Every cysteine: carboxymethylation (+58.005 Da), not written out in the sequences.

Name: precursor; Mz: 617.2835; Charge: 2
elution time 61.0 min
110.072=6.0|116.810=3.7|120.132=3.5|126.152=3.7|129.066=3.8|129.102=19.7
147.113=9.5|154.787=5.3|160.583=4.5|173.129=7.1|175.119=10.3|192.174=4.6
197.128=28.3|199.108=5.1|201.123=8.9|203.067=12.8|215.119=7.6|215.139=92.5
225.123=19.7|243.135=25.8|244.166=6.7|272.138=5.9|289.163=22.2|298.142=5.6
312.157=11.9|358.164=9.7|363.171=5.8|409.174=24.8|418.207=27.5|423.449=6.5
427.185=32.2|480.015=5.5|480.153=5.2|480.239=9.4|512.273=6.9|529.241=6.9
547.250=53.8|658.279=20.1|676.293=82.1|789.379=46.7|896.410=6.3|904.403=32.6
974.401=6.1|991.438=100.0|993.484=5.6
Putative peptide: ELSDLEEENR (0.99)
Elemental formula: C49H80N14O23
Measured neutral mass: 1232.552 Da
Peak assignments: y1 175.119; y2 289.163; y3 418.207; y4 547.250; y5 676.293; y6 789.379; y7 904.403; y8 991.438; b2 243.135; y2-NH3 272.138; y4-H2O 529.241; y5-H2O 658.279; b2-H2O 225.123; b3-H2O 312.157; b4-H2O 427.185; a2 215.139; internal LS-CO 173.129; internal LS 201.123; internal SD 203.067; internal DLE 358.164

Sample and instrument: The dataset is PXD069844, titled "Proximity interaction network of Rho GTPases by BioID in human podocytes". The sample originates from Homo sapiens. Conditions of this sample: material: immortalized podocytes, streptavidin pulldown; treatment: BioID bait Rac1; genotype: nucleotide-free mutant. The enzyme used for digestion was trypsin. Instrument of acquisition: Orbitrap Fusion.